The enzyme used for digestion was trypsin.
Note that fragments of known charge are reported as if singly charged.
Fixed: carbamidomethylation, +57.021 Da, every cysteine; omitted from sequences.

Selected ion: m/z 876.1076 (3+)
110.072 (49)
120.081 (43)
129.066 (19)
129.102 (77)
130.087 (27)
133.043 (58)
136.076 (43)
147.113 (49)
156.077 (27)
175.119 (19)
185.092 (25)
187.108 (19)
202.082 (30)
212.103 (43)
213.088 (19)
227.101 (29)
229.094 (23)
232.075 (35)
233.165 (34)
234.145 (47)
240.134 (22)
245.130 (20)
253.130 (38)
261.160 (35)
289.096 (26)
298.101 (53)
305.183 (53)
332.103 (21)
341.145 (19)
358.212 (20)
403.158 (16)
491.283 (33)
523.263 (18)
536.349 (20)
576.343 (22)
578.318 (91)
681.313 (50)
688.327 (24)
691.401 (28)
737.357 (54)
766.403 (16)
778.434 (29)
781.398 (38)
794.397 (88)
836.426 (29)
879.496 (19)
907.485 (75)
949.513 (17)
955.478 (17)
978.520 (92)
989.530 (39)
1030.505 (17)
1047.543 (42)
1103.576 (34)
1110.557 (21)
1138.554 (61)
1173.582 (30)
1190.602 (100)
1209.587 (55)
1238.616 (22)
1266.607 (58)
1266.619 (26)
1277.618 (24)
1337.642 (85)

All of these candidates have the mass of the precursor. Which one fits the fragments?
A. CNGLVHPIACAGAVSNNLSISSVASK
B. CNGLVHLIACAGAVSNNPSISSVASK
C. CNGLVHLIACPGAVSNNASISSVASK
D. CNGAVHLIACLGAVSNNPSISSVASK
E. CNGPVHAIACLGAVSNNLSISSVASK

Candidate B, CNGLVHLIACAGAVSNNPSISSVASK. b and y ion matches: 9 for A, 19 for B, 13 for C, 14 for D and 8 for E.

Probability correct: 0.99
Explained peaks:
110.072 → Imm-H
129.066 → AG internal
129.102 → y1-H2O
130.087 → y1-NH3
133.043 → a1
147.113 → y1
185.092 → PS internal
187.108 → VS internal
202.082 → SN internal
212.103 → NP internal
229.094 → NN internal
232.075 → AC internal
234.145 → y2
289.096 → CAG internal
305.183 → y3
332.103 → b3
491.283 → y5
578.318 → y6
681.313 → b6
691.401 → y7
766.403 → a7
778.434 → y8
794.397 → b7
907.485 → b8
978.520 → b9
989.530 → y10
1103.576 → y11
1110.557 → a10
1138.554 → b10
1173.582 → y12-NH3
1190.602 → y12
1209.587 → b11
1238.616 → a12
1266.607 → b12
1337.642 → b13